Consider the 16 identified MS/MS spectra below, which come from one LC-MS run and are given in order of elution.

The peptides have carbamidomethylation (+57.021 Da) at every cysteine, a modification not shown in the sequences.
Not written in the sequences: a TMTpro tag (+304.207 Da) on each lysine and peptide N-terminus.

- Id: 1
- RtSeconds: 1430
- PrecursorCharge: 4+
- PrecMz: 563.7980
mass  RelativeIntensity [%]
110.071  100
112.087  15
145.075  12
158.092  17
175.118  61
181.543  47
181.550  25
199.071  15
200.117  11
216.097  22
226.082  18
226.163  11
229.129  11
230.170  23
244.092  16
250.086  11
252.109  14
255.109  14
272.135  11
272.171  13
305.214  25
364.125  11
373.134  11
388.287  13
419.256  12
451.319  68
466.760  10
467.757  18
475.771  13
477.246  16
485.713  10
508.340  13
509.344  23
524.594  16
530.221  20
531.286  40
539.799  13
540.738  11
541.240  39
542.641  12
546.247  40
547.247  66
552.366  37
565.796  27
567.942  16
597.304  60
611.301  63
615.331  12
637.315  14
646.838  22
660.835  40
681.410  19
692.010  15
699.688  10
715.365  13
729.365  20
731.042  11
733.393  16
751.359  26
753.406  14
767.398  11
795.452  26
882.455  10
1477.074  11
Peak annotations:
y(1)	451.319
y(1)++	226.163
y(2)	552.366
y(3)	681.410
y(4)	795.452
y(5)++	466.760
b(1)	419.256
b(6)++	531.286
b(7)++	611.301
b(8)++	660.835
b(9)++	729.365
b(10)+++	524.594
Imm-H	110.071
Imm-R-NH3	112.087
cleaved tag	305.214
First choice: NRTQEQCVHNETK
ID confidence: near certain, 99%
PTMs: only the fixed ones; Calculated mass: 2251.1625 Da

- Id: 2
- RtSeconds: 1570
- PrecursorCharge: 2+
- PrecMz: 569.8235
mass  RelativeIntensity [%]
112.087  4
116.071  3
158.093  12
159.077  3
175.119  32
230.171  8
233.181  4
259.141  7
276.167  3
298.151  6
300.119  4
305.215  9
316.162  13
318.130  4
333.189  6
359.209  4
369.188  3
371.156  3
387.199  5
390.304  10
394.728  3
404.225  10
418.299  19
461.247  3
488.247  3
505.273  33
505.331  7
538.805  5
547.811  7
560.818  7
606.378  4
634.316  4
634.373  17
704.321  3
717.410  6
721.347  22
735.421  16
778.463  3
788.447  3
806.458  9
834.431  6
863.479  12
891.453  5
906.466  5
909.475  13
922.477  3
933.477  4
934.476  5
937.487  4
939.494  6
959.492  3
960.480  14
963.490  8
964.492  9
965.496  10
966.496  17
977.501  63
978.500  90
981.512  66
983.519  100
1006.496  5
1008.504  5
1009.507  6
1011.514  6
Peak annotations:
y(1)	175.119
y(2)	276.167
y(3)	333.189
y(4)	404.225
y(5)	505.273
y(6)	634.316
y(7)	721.347
b(1)	418.299
b(2)	505.331
b(3)	634.373
b(4)	735.421
b(5)	806.458
b(6)	863.479
y(1)-NH3	158.093
y(2)-NH3	259.141
y(3)-NH3	316.162
y(4)-NH3	387.199
y(5)-NH3	488.247
y(7)-NH3	704.321
b(4)-H2O	717.410
b(5)-H2O	788.447
a(1)	390.304
a(3)	606.378
a(5)	778.463
precursor-H2O++	560.818
int SET-H2O	300.119
int SET	318.130
Imm-R-NH3	112.087
cleaved tag	305.215
First choice: ISETAGTR
ID confidence: near certain, 99%
PTMs: only the fixed ones; Calculated mass: 1137.6314 Da; Protein match: NGFI-A-binding protein 2 (Nab2, Q61127); Location: 130-137; Protein's organism: Mus musculus

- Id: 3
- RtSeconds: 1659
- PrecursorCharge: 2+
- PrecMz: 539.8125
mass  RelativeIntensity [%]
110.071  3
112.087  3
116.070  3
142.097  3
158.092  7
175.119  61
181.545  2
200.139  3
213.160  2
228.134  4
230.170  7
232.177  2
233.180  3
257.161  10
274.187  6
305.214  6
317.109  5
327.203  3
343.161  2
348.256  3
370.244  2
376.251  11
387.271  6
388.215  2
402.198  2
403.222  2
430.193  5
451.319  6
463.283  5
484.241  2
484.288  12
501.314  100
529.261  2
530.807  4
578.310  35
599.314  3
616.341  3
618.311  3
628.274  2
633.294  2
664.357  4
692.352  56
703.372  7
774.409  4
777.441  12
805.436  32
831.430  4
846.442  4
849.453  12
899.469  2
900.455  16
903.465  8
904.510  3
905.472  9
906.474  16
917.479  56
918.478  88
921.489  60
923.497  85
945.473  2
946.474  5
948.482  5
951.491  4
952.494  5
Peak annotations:
y(1)	175.119
y(2)	274.187
y(3)	387.271
y(4)	501.314
y(5)	616.341
y(6)	703.372
b(1)	376.251
b(2)	463.283
b(3)	578.310
b(4)	692.352
b(5)	805.436
b(6)	904.510
y(1)-NH3	158.092
y(2)-NH3	257.161
y(3)-NH3	370.244
y(4)-NH3	484.288
y(5)-NH3	599.314
a(1)	348.256
a(4)	664.357
a(5)	777.441
precursor-H2O++	530.807
int NL-CO	200.139
int LV	213.160
int NL	228.134
int SDN	317.109
int NLV	327.203
int DNL	343.161
int SDNL	430.193
Imm-R-NH3	112.087
cleaved tag	305.214
First choice: ASDNLVR
ID confidence: near certain, 99%
PTMs: only the fixed ones; Calculated mass: 1077.6103 Da; Protein match: Talin 2 (Tln2, A0A1L1SQ51); Location: 2469-2475; Protein's organism: Mus musculus

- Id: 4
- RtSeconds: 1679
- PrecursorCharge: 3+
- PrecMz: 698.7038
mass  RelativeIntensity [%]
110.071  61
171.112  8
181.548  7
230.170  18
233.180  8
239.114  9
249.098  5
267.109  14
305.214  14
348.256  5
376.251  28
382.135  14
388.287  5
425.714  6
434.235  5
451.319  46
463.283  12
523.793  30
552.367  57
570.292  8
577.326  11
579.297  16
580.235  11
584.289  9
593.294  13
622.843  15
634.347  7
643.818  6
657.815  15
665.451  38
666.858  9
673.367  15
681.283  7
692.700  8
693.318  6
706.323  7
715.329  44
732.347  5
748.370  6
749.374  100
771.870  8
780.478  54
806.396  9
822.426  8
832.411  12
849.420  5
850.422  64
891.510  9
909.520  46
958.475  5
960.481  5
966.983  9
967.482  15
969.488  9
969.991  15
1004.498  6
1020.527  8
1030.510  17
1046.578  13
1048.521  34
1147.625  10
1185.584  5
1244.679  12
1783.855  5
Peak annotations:
y(1)	451.319
y(2)	552.367
y(3)	665.451
y(4)	780.478
y(5)	909.520
y(6)	1046.578
y(6)++	523.793
y(7)	1147.625
y(8)	1244.679
y(8)++	622.843
y(9)++	673.367
b(1)	376.251
b(2)	463.283
b(3)	577.326
b(4)	634.347
b(5)	749.374
b(6)	850.422
b(8)	1048.521
b(9)	1185.584
b(9)++	593.294
b(10)++	657.815
b(11)++	715.329
b(12)++	771.870
y(5)-H2O	891.510
b(5)-NH3	732.347
b(6)-H2O	832.411
b(8)-H2O	1030.510
b(9)-H2O++	584.289
b(11)-H2O++	706.323
a(1)	348.256
a(6)	822.426
a(8)	1020.527
precursor-H2O+++	692.700
int TH	239.114
int HE-H2O	249.098
int HE	267.109
int HED	382.135
int PTHED	580.235
int PTHEDL	693.318
Imm-H	110.071
cleaved tag	305.214
First choice: ASNGDTPTHEDLTK
ID confidence: near certain, 99%
PTMs: only the fixed ones; Calculated mass: 2093.0886 Da; Protein match: Protein 4.1 (Epb41, P48193); Location: 57-70; Protein's organism: Mus musculus

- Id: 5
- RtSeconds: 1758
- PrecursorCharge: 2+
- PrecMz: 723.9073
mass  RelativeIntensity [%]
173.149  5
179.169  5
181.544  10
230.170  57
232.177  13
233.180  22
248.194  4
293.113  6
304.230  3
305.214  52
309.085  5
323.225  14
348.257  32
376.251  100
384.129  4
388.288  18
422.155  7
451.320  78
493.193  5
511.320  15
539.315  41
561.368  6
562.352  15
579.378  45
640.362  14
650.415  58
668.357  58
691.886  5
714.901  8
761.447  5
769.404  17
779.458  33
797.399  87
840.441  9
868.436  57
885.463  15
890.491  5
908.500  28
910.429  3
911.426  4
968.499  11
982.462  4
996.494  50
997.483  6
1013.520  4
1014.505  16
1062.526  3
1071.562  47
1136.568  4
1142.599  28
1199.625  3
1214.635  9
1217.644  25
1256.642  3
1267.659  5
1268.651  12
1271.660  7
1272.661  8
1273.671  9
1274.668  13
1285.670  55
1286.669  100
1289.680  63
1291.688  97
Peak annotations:
y(1)	451.320
y(2)	579.378
y(3)	650.415
y(4)	779.458
y(5)	908.500
y(6)	1071.562
b(1)	376.251
b(2)	539.315
b(3)	668.357
b(4)	797.399
b(5)	868.436
b(6)	996.494
y(2)-H2O	561.368
y(2)-NH3	562.352
y(4)-H2O	761.447
y(5)-H2O	890.491
a(1)	348.257
a(2)	511.320
a(3)	640.362
a(4)	769.404
a(5)	840.441
a(6)	968.499
precursor-H2O++	714.901
int YE	293.113
int YEE	422.155
int YEEA	493.193
cleaved tag	305.214
First choice: AYEEAQK
ID confidence: near certain, 99%
PTMs: only the fixed ones; Calculated mass: 1445.8011 Da

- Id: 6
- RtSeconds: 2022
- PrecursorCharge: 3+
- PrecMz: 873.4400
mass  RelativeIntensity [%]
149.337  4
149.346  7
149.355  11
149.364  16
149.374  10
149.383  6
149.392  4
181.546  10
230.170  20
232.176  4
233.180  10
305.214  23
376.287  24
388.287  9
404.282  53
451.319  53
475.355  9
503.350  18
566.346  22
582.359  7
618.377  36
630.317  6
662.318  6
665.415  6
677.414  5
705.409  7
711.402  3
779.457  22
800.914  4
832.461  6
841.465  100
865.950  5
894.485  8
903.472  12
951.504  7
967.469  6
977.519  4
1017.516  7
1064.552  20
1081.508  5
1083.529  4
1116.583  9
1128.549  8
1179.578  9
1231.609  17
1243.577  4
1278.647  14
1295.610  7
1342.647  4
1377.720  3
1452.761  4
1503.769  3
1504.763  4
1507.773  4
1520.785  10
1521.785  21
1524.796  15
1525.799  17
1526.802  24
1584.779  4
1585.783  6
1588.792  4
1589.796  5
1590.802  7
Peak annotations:
y(1)	451.319
y(2)	582.359
y(3)	711.402
y(6)	1083.529
b(9)++	662.318
y(7)-NH3	1179.578
y(8)-NH3	1278.647
cleaved tag	305.214
First choice: NRDVEM[Oxidation]GNSVIEENEMK
ID confidence: very likely, 90%
PTMs: oxidation on M6; Calculated mass: 2617.2973 Da; Protein match: Excitatory amino acid transporter 1 (Slc1a3, P56564); Location: 504-520; Protein's organism: Mus musculus
Likely interfering peptide: VVDSM[Oxidation]DNVDK, 2+, precursor 873.47. Ions: b(2) 503.350, y(2) 566.346, b(3) 618.377, y(3) 665.415, b(4) 705.409, y(4) 779.457, y(5) 894.485, b(6) 967.469, b(7) 1081.508, y(7) 1128.549, y(8) 1243.577, b(9) 1295.610, y(9) 1342.647

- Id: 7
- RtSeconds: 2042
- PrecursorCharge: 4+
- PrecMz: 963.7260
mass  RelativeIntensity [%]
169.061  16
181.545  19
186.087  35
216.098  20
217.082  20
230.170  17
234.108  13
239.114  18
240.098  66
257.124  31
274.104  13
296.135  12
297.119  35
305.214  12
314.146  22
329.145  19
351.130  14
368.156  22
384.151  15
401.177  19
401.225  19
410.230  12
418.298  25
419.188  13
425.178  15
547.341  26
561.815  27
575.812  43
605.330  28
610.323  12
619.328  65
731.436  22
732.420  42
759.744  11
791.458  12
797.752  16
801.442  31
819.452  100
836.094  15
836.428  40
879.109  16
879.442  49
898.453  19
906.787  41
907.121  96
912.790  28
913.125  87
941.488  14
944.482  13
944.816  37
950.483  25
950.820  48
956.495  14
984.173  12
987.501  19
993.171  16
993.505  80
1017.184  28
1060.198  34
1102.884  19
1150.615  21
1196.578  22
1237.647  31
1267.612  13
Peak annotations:
y(2)	234.108
y(4)	419.188
b(1)	418.298
b(2)	547.341
b(4)	732.420
b(5)	819.452
b(8)	1150.615
b(8)++	575.812
b(9)	1237.647
b(9)++	619.328
b(17)+++	797.752
b(18)+++	836.094
b(19)+++	879.109
b(20)+++	912.790
b(21)+++	950.483
b(22)+++	993.171
y(2)-H2O	216.098
y(2)-NH3	217.082
y(3)-NH3	274.104
y(4)-H2O	401.177
b(5)-H2O	801.442
b(9)-H2O++	610.323
a(5)	791.458
int QQG	314.146
int QAE	329.145
cleaved tag	305.214
b(18)+++ iso1	836.428
b(20)+++ iso1	913.125
b(21)+++ iso1	950.820
First choice: LEGQSPPHSPPKGPEEDDETIQAEQQQGQS
ID confidence: very likely, 90%
PTMs: only the fixed ones; Calculated mass: 3850.8743 Da; Protein match: Evolutionarily conserved signaling intermediate in Toll pathway, mitochondrial (Ecsit, Q9QZH6); Location: 406-435; Protein's organism: Mus musculus

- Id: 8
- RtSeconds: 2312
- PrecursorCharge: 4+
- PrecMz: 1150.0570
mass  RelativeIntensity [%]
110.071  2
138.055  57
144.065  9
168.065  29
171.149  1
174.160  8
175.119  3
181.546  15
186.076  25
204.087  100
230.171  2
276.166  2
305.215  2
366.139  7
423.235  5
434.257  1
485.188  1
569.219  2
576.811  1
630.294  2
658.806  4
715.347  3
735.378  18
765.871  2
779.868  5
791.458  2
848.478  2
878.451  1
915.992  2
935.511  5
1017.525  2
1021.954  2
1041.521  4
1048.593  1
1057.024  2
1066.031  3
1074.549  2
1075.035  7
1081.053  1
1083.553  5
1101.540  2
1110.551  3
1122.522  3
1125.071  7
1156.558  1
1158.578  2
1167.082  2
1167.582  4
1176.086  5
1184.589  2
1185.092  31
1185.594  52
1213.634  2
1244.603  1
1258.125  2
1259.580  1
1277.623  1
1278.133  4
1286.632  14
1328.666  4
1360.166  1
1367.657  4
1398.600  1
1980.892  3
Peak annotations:
y(5)	791.458
y(6)	848.478
y(7)	935.511
y(8)	1048.593
b(1)	434.257
b(6)	878.451
b(8)	1122.522
b(9)	1259.580
b(9)++	630.294
b(10)++	658.806
b(11)++	715.347
b(12)++	779.868
b(16)++	1021.954
Imm-H	110.071
cleaved tag	305.215
First choice: EGSATQEDHGLEPEEEPGLQNGTAASEGLSSHISGPGGEK
ID confidence: very likely, 90%
PTMs: only the fixed ones; Calculated mass: 4596.1985 Da; Protein match: PH and SEC7 domain-containing protein 2 (Psd2, Q6P1I6); Location: 13-52; Protein's organism: Mus musculus

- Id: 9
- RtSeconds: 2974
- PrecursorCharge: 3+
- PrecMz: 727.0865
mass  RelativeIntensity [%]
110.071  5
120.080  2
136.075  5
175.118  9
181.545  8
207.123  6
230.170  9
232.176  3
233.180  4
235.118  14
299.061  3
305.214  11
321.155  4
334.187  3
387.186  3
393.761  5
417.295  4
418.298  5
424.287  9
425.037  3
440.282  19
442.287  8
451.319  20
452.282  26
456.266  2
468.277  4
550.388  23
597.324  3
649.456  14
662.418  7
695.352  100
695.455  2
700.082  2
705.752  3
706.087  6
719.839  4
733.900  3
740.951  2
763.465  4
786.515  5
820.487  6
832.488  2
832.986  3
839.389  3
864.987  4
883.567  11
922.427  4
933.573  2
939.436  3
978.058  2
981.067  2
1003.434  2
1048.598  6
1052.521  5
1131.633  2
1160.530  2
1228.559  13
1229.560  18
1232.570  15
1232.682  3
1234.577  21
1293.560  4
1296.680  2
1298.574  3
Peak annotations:
y(1)	451.319
y(2)	550.388
y(3)	649.456
y(4)	786.515
y(4)++	393.761
y(5)	883.567
y(5)++	442.287
b(1)	452.282
b(3)	662.418
b(4)	763.465
b(5)	820.487
b(6)	933.573
b(7)	1048.598
b(9)	1296.680
b(8)-CH4SO	1131.633
b(9)-CH4SO	1232.682
a(1)	424.287
precursor-CH4SO+++	705.752
int PHV	334.187
int TGLD	387.186
int PLTGLD	597.324
Imm-H	110.071
Imm-F	120.080
cleaved tag	305.214
precursor-CH4SO+++ iso1	706.087
First choice: FPLTGLDM[Oxidation]TPHVVK
ID confidence: near certain, 99%
PTMs: oxidation on M8; Calculated mass: 2178.2368 Da; Protein match: ubiquitinyl hydrolase 1 (Usp31, E9Q6Y8); Location: 657-670; Protein's organism: Mus musculus

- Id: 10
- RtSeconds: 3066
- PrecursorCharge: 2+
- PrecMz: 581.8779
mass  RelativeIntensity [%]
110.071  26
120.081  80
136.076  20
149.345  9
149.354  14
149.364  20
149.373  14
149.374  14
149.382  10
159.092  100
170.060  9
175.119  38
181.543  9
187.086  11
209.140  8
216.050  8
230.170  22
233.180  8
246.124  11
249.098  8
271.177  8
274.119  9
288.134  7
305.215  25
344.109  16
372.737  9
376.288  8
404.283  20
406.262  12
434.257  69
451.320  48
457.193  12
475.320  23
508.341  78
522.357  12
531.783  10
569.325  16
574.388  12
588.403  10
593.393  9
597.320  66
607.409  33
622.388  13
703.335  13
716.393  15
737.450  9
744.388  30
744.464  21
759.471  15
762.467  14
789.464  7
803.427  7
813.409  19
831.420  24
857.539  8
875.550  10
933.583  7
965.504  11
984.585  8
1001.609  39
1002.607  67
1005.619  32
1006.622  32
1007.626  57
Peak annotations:
y(1)	175.119
y(7)	759.471
b(1)	404.283
b(2)	475.320
b(3)	588.403
b(5)	762.467
b(6)	875.550
y(2)-NH3	271.177
b(6)-H2O	857.539
a(1)	376.288
cleaved tag	305.215
First choice: VALSSLLR
ID confidence: very likely, 90%
PTMs: only the fixed ones; Calculated mass: 1161.7406 Da; Protein match: Xyloside xylosyltransferase 1 (Xxylt1, Q3U4G3); Location: 119-126; Protein's organism: Mus musculus

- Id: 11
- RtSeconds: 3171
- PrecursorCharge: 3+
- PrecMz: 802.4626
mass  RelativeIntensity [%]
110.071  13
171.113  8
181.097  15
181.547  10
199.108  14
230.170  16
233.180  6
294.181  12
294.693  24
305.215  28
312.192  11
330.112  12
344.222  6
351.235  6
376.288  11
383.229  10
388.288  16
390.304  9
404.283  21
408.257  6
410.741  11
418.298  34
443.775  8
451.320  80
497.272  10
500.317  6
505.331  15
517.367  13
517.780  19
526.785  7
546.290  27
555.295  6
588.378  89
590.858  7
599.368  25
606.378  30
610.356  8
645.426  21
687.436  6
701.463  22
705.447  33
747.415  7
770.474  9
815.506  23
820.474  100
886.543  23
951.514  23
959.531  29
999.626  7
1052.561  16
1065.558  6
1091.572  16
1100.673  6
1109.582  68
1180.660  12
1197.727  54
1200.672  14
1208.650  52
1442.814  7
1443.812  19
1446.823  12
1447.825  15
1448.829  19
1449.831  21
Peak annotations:
y(1)	451.320
y(2)	588.378
y(2)++	294.693
y(3)	701.463
y(3)++	351.235
y(4)	815.506
y(4)++	408.257
y(5)	886.543
y(5)++	443.775
y(6)	999.626
y(6)++	500.317
y(7)	1100.673
y(8)	1197.727
y(8)++	599.368
b(1)	418.298
b(2)	505.331
b(3)	606.378
b(4)	705.447
b(5)	820.474
b(6)	951.514
b(7)	1052.561
b(8)	1109.582
b(9)	1208.650
y(8)-NH3++	590.858
b(4)-H2O	687.436
b(8)-H2O	1091.572
a(1)	390.304
a(9)	1180.660
int PT-CO	171.113
int PT-H2O	181.097
int PT	199.108
int PTL-H2O	294.181
int PTL	312.192
int PTLA	383.229
int PTLAN	497.272
int PTLANL	610.356
Imm-H	110.071
cleaved tag	305.215
First choice: LSTVDMTGVPTLANLHK
ID confidence: near certain, 99%
PTMs: only the fixed ones; Calculated mass: 2404.3645 Da; Protein match: Phosphatidylglycerophosphatase and protein-tyrosine phosphatase 1 (Ptpmt1, Q66GT5); Location: 97-113; Protein's organism: Mus musculus

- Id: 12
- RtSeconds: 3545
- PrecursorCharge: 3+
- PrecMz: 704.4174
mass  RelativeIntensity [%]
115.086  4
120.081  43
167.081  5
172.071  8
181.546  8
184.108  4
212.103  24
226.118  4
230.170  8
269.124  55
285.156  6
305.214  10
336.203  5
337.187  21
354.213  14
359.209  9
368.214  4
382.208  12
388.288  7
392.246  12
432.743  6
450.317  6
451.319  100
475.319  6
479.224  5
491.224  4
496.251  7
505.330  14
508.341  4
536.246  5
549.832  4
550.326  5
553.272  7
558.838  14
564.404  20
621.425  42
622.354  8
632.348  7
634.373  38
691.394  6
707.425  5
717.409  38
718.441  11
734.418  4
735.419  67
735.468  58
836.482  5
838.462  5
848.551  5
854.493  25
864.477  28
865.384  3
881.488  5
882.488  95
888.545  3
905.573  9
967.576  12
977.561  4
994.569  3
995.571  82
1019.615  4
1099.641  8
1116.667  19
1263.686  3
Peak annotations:
y(1)	451.319
y(2)	564.404
y(3)	621.425
y(4)	735.468
y(5)	848.551
y(6)	905.573
y(7)	1019.615
y(8)	1116.667
y(8)++	558.838
b(1)	392.246
b(2)	505.330
b(3)	634.373
b(4)	735.419
b(5)	882.488
b(6)	995.571
b(9)	1263.686
y(4)-NH3	718.441
y(6)-NH3	888.545
y(8)-NH3	1099.641
y(8)-NH3++	550.326
b(4)-H2O	717.409
b(5)-H2O	864.477
b(6)-H2O	977.561
a(4)	707.425
a(5)	854.493
a(6)	967.576
int NG	172.071
int PN-CO	184.108
int PN	212.103
int PNG	269.124
int NGI	285.156
int LPNG	382.208
int PNGIN	496.251
int PNGING	553.272
Imm-F	120.081
cleaved tag	305.214
First choice: SLETFLPNGINGIK
ID confidence: near certain, 99%
PTMs: only the fixed ones; Calculated mass: 2110.2283 Da; Protein match: Metalloreductase STEAP2 (Steap2, Q8BWB6); Location: 12-25; Protein's organism: Mus musculus

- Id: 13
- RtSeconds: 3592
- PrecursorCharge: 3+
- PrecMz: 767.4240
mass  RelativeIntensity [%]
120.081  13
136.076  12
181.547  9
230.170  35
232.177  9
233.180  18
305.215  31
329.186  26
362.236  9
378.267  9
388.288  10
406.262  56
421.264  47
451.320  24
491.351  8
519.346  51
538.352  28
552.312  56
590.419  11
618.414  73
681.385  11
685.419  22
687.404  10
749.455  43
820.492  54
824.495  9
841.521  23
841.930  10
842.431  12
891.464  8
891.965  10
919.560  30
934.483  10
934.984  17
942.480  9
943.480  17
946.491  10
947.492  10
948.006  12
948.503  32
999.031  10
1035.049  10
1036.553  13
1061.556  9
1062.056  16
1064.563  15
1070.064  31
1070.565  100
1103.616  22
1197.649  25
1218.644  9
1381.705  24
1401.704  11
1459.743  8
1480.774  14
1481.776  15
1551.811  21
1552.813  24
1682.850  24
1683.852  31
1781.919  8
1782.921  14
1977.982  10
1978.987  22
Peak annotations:
y(1)	451.320
y(2)	538.352
y(3)	685.419
y(4)	841.521
y(4)++	421.264
y(6)	1103.616
y(6)++	552.312
y(7)	1218.644
y(8)	1381.705
y(9)	1480.774
y(10)	1551.811
y(11)	1682.850
y(11)++	841.930
y(12)	1781.919
y(12)++	891.464
y(13)++	948.006
b(1)	406.262
b(2)	519.346
b(3)	618.414
b(4)	749.455
b(5)	820.492
b(6)	919.560
b(8)	1197.649
b(10)	1459.743
y(4)-NH3	824.495
a(1)	378.267
a(2)	491.351
a(3)	590.419
Imm-F	120.081
Imm-Y	136.076
cleaved tag	305.215
y(11)++ iso1	842.431
y(12)++ iso1	891.965
y(9) iso1	1481.776
y(10) iso1	1552.813
y(11) iso1	1683.852
y(12) iso1	1782.921
First choice: TLVMAVYDFDRFSK
ID confidence: near certain, 99%
PTMs: only the fixed ones; Calculated mass: 2299.2532 Da; Protein match: Synaptotagmin-1 (Syt1, P46096); Location: 223-236; Protein's organism: Mus musculus

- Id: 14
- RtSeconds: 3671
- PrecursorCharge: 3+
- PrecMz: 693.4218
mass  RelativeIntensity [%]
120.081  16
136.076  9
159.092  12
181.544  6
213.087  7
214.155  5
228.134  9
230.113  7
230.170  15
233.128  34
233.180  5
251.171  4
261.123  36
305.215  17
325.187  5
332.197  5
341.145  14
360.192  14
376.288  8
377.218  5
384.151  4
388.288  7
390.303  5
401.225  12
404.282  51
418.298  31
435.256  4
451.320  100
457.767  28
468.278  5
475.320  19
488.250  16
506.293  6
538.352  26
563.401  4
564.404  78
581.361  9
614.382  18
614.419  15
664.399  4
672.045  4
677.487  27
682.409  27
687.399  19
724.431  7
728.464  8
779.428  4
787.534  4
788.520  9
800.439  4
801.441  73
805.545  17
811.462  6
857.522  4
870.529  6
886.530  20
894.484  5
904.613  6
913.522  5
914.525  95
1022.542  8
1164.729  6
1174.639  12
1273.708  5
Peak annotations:
y(1)	451.320
y(2)	564.404
y(3)	677.487
y(4)	805.545
y(5)	904.613
y(7)	1164.729
b(1)	418.298
b(2)	475.320
b(4)	687.399
b(5)	801.441
b(6)	914.525
b(8)	1174.639
b(9)	1273.708
y(4)-H2O	787.534
y(4)-NH3	788.520
a(1)	390.303
a(6)	886.530
int PD	213.087
int NL	228.134
int PY-CO	233.128
int PY	261.123
int NLP	325.187
int PYV	360.192
int GPDN	384.151
int NLPY	488.250
Imm-Y	136.076
cleaved tag	305.215
First choice: IGPDNLPYVQILK
ID confidence: near certain, 99%
PTMs: only the fixed ones; Calculated mass: 2077.2433 Da
Likely interfering peptide: VPLNQFDFSWSK, 3+, precursor 692.72. Ions: y(2) 538.352, b(3) 614.419, y(3) 724.431, b(4) 728.464, y(4) 811.462

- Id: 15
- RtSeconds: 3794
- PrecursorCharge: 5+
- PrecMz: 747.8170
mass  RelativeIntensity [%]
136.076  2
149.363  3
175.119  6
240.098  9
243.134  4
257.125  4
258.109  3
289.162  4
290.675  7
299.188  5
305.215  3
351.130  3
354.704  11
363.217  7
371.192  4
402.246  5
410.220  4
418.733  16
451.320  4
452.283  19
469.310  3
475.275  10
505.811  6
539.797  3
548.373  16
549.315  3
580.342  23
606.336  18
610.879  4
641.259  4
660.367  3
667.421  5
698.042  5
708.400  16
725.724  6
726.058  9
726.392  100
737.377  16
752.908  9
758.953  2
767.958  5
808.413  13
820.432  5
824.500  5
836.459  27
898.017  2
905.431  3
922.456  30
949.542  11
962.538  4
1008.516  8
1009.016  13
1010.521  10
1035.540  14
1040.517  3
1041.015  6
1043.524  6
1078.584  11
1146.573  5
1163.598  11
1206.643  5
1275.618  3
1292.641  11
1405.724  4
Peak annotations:
y(1)	451.320
y(2)	548.373
b(4)++	505.811
b(6)++	610.879
b(7)++	667.421
b(10)++	767.958
b(11)++	824.500
b(12)++	898.017
b(13)++	962.538
b(10)-H2O++	758.953
Imm-Y	136.076
cleaved tag	305.215
First choice: SGEKPLLGGSLM[Oxidation]EYAILSAIAAM[Oxidation]NEPK
ID confidence: very likely, 90%
PTMs: oxidation on M12 and oxidation on M23; Calculated mass: 3734.0456 Da; Protein match: Heterochromatin protein 1-binding protein 3 (Hp1bp3, Q3TEA8); Location: 331-357; Protein's organism: Mus musculus

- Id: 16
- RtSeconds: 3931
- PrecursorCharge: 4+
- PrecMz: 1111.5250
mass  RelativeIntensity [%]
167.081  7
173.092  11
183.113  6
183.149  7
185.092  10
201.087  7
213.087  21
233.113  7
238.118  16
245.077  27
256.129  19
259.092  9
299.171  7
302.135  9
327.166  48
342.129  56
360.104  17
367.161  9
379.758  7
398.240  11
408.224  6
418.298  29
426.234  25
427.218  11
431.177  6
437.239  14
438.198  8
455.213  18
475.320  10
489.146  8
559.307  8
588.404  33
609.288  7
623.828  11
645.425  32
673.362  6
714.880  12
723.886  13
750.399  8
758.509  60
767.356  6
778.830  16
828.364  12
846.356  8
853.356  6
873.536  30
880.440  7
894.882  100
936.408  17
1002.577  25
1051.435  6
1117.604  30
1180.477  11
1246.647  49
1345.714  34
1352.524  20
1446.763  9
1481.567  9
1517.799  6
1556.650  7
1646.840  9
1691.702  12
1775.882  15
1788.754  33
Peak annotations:
y(2)	233.113
y(8)	936.408
y(9)	1051.435
y(10)	1180.477
y(12)	1352.524
y(13)	1481.567
y(15)	1691.702
y(15)++	846.356
y(16)	1788.754
y(16)++	894.882
b(1)	418.298
b(2)	475.320
b(3)	588.404
b(4)	645.425
b(5)	758.509
b(6)	873.536
b(7)	1002.577
b(8)	1117.604
b(9)	1246.647
b(10)	1345.714
b(11)	1446.763
b(12)	1517.799
b(13)	1646.840
b(14)	1775.882
int PS-H2O	167.081
int TA	173.092
int PS	185.092
int AE	201.087
int PD	213.087
int PSA-H2O	238.118
int DE	245.077
int PSA	256.129
int EE	259.092
int TAE	302.135
int PSAA	327.166
int PDE	342.129
int DED	360.104
int PSAAV	426.234
int TAEE	431.177
int EIPP	437.239
int PDEI	455.213
int DEDE	489.146
int PPLEGD	609.288
First choice: LGLGIDEDEVTAEEPSAAVPDEIPPLEGDEDASRMEEVD
ID confidence: near certain, 99%
PTMs: only the fixed ones; Calculated mass: 4442.0655 Da; Protein match: Heat shock protein HSP 90-beta (Hsp90ab1, P11499); Location: 686-724; Protein's organism: Mus musculus

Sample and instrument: Origin (species): Mus musculus. The study compares seven quantitative proteomics strategies (label-free DDA, BoxCar, DIA, and several TMTpro methods including MS2, SPS-MS3, real-time search and complementary ion quantification) on cerebellum from wild type and Fmr1 knockout mice, a model of Fragile X Syndrome. Four biological replicates per genotype, each pooled from three mice, were prepared. In TMT runs all samples of both genotypes are multiplexed in one run. Sample details: material: cerebellum; tmt mix: wild type and Fmr1 knockout. The proteins were cleaved with trypsin. Mass spectrometer Orbitrap Eclipse, fragmentation HCD.